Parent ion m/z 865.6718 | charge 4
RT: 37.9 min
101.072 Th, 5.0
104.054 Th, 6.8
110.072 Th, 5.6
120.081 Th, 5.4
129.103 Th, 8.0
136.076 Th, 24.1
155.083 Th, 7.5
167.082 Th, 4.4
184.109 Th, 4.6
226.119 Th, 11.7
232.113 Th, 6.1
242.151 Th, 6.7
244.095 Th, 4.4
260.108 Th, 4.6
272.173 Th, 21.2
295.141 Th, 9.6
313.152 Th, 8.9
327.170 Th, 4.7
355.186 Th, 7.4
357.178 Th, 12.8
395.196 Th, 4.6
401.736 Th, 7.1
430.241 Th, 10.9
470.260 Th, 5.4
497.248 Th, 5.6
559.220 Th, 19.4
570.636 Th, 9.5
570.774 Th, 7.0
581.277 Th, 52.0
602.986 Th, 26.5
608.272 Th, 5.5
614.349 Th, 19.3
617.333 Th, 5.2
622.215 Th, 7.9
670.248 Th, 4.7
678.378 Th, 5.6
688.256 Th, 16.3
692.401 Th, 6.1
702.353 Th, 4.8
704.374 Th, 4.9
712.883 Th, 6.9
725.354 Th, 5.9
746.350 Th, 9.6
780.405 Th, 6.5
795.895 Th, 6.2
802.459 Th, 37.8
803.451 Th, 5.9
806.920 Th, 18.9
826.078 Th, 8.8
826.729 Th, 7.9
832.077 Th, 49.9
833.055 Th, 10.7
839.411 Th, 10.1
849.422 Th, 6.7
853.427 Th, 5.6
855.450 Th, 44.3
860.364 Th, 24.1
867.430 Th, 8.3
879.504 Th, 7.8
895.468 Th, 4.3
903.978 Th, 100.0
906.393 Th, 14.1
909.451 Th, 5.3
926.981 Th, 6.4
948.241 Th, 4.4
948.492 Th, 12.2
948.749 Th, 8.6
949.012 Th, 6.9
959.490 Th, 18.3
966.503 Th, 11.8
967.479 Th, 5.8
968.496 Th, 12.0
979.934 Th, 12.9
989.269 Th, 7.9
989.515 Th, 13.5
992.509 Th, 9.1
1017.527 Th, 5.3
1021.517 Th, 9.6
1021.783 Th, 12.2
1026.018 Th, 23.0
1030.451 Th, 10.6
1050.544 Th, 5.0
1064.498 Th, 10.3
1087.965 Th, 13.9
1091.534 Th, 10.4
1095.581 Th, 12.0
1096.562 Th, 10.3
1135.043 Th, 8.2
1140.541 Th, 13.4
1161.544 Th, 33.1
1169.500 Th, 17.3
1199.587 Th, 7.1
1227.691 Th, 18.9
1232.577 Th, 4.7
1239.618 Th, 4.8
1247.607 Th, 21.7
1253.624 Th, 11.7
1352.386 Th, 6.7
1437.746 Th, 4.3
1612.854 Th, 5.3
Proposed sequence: LQDLFSYVPGASMDEPPPLTTYKEHELEPR - 90%
Mods: none; Molecular formula: C156H235N37O50S; Precursor mass error: -3.6 ppm; Intensity explained: 49%; Bonds covered: 17 of 29; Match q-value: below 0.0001; Residues whose order the peaks leave open: L1-Q2, P9-A11, P18-K23, H25-E28, P29-R30
Annotated peaks: 101.07 = imm Q, 104.05 = imm M, 110.07 = imm H, 120.08 = imm F, 136.08 = imm Y, 155.08 = PG internal, 226.12 = PGA internal, 242.15 = b2, 244.10 = QD internal, 272.17 = y2, 313.15 = PGAS internal, 357.18 = b3, 470.26 = b4, 559.22 = PGASMD internal, 570.64 = y14 3+, 602.99 = y15 3+, 617.33 = b5, 704.37 = b6, 780.41 = y6, 806.92 = y13 2+, 832.08 = y22 3+, 849.42 = b7-H2O, 855.45 = y14 2+, 867.43 = b7, 895.47 = y15-NH3 2+, 903.98 = y15 2+, 909.45 = y7, 948.49 = b8-H2O, 959.49 = y16-H2O 2+, 966.50 = b8, 968.50 = y16 2+, 1026.02 = y17 2+, 1091.53 = y18 2+, 1135.04 = y19 2+, 1161.54 = y20-H2O 2+, 1247.61 = y22 2+, 1612.85 = y13

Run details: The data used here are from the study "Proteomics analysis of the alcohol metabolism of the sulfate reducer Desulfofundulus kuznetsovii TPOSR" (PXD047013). The sample was obtained from Desulfofundulus sp. TPOSR. Sample conditions: strain: TPOSR (DSM 110707); genome: GCF_011393055.1; material: cells; treatment: lactate (20 mM) as electron donor; time: mid-exponential phase. The sample was digested using trypsin. The mass spectrometer used was Orbitrap Exploris 480, with HCD as the fragmentation method.